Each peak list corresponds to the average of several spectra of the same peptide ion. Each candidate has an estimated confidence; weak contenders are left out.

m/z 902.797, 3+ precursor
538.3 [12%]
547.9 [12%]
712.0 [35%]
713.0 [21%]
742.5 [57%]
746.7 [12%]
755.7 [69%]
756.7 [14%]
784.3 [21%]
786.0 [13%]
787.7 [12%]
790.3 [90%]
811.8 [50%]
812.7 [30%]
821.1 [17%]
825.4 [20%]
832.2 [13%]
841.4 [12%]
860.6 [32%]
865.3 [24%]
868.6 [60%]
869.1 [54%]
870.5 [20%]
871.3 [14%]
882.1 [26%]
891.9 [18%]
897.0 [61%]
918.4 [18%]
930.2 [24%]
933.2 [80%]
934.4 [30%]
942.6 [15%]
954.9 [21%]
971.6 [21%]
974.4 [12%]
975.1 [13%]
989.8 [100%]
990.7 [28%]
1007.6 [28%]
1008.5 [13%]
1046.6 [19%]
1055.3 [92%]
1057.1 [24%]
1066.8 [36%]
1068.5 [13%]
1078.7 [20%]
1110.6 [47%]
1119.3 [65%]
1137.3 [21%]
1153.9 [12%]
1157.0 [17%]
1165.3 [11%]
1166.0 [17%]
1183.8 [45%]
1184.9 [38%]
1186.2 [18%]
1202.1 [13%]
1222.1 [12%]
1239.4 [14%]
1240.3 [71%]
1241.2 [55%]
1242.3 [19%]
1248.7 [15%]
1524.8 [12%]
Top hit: QVLEQMLELLSQESAHQPLDEIR (prob. 0.99)
Modified residues: none
Intensity explained: 48%
Backbone bonds with an ion: 14 of 22
Protein's organism: Escherichia coli
Order not shown by the fragments: Q1-V2, Q12-S14, P18-R23
Peak annotations: 742.5 y_6, 870.5 y_7, 1007.6 y_8, 1078.7 y_9, 712.0 y_12^2, 755.7 y_13^2, 811.8 y_14^2, 868.6 y_15^2, 933.2 y_16^2, 989.8 y_17^2, 1055.3 y_18^2, 1119.3 y_19^2, 1183.8 y_20^2, 1240.3 y_21^2, 971.6 b_8, 825.4 b_7-NH3, 841.4 b_15-H2O^2, 897.0 precursor-H2O^3, 1008.5 y_8+i

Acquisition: Sample organism: Escherichia coli. Spectra were acquired by CID fragmentation. Fragment m/z values are accurate only to about 0.5.